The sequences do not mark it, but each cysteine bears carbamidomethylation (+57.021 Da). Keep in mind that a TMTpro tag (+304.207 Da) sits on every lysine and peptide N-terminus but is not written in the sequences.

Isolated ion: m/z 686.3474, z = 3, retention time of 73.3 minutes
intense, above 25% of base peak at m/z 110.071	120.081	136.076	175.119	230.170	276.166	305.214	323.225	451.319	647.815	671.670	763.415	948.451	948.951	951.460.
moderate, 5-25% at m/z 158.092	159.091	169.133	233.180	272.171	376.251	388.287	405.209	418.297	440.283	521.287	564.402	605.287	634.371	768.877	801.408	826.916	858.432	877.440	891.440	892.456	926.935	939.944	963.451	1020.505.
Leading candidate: unassigned

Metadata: Sampled organism(s): Homo sapiens. enzyme=trypsin. Instrument: Orbitrap Exploris 480, HCD.